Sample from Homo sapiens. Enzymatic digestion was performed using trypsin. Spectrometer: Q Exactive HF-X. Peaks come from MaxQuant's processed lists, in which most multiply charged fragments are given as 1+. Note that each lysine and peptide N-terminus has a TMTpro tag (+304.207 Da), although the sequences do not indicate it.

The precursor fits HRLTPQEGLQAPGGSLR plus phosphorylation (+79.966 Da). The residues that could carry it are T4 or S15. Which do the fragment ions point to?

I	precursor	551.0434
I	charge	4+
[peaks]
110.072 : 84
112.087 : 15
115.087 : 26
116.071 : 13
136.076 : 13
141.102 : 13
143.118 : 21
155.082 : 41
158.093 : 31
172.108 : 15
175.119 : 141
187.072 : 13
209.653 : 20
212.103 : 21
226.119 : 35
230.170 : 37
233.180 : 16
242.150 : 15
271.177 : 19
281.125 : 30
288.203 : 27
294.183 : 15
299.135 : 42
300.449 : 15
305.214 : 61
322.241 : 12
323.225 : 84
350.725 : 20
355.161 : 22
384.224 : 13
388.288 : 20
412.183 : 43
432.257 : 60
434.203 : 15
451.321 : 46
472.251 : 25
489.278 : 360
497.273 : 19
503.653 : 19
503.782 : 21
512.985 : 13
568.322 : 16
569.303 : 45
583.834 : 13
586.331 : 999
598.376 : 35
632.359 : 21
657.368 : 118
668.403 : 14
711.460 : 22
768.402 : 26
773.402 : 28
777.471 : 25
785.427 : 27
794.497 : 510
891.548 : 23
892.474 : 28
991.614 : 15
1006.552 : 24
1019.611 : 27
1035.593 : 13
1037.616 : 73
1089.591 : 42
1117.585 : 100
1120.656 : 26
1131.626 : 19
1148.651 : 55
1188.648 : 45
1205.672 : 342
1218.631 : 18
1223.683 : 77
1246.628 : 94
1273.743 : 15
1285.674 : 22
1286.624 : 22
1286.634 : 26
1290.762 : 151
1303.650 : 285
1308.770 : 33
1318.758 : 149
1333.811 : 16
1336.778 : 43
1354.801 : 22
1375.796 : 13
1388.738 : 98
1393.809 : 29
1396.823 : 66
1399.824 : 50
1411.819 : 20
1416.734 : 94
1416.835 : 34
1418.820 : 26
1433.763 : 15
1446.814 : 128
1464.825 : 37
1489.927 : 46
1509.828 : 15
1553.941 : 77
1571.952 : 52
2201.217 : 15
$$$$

Ion evidence (y5 at 489.278, y6 at 586.331 and b8 at 1303.650) fits T4, not S15. T4 bears the modification, and the peptide is HRLT[+79.9663]PQEGLQAPGGSLR.

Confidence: 0.99
Labelled peaks:
y6	586.331
b4-H3PO4	794.497
y5	489.278
b8-H3PO4	1205.672
b8	1303.650
b9-H3PO4	1318.758
y1	175.119
b10-H3PO4	1446.814
y7	657.368
b6	1117.585
a9	1388.738
b9	1416.734
b7	1246.628
imm H	110.072
whole tag	305.214
y4	432.257
b7-H3PO4	1148.651
y6-NH3	569.303
internal PQEG	412.183
internal PGGS	299.135
a6	1089.591
internal PG	155.082
internal PQ	226.119
b2	598.376
y1-NH3	158.093
b4	892.474
y2	288.203
y8	785.427
b6-H3PO4	1019.611
y8-NH3	768.402
y5-NH3	472.251
b5-H3PO4	891.548
b8-NH3	1286.624
internal PQE	355.161
b3	711.460
internal PGG	212.103
y2-NH3	271.177
a7	1218.631
y6-H2O	568.322
internal LQ	242.150
imm R-NH3	112.087
internal EG	187.072